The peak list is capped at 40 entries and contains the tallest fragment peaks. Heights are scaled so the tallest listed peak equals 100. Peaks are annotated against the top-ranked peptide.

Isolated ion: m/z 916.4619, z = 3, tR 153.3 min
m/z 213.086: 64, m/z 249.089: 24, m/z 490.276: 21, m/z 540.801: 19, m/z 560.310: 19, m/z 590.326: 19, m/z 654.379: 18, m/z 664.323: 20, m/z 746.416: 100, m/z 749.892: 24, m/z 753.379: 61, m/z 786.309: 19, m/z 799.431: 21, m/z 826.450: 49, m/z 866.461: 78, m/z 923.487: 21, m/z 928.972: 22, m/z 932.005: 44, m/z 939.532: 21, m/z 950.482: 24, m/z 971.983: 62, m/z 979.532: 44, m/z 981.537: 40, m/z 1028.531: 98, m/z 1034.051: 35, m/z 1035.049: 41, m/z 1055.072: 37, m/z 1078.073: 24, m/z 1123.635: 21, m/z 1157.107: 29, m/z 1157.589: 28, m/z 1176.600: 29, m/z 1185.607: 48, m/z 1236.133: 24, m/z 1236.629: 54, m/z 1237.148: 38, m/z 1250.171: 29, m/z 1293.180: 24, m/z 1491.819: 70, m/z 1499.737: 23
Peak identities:
ion	m/z
y5	590.326
y7 +HV	826.450
y8 +L	939.532
y14	1491.819
y14^2+	746.416
y17^2+ +ELE	932.005
y18^2+ +V	981.537
y19^2+ +F	1055.072
b2 +M(ox)T	249.089
b7	786.309
y17-NH3^2+	923.487
Proposed sequence: M(ox)TDFGAFVELEPGVDALLHVSQISR
Conf.: fairly confident
Close rivals: none found
PTMs: oxidation on M1; Formula: C122H191N31O39S

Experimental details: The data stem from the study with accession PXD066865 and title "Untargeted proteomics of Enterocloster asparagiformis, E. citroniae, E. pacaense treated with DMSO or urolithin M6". Sample details: material: cell lysate; treatment: vehicle (DMSO); time: 4 h. Digestion protease: trypsin. MS instrument: Orbitrap Fusion.